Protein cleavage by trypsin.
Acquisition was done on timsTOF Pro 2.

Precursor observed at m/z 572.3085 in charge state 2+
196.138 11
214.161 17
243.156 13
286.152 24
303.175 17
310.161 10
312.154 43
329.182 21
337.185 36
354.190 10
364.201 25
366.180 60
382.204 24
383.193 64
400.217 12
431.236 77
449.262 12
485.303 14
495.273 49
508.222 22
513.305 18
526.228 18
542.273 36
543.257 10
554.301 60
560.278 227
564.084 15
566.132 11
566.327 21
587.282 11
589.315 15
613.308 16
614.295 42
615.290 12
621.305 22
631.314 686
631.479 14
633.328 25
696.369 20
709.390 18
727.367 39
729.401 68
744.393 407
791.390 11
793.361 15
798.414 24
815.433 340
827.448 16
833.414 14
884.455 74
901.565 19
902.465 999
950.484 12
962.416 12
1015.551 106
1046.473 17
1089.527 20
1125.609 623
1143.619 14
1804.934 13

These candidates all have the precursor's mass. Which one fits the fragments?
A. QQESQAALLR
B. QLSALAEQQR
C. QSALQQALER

B, i.e. QLSALAEQQR.

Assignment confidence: 0.99
Peak identities: 286.15 y(2)-NH3, 303.18 y(2), 312.15 b(3)-NH3, 329.18 b(3), 382.20 b(4)-H2O, 383.19 b(4)-NH3, 400.22 b(4), 431.24 y(3), 485.30 a(5), 513.31 b(5), 542.27 y(4)-H2O, 543.26 y(4)-NH3, 560.28 y(4), 566.33 b(6)-H2O, 613.31 y(5)-H2O, 614.30 y(5)-NH3, 631.31 y(5), 727.37 y(6)-NH3, 744.39 y(6), 798.41 y(7)-NH3, 815.43 y(7), 884.46 y(8)-H2O, 902.47 y(8), 1015.55 y(9)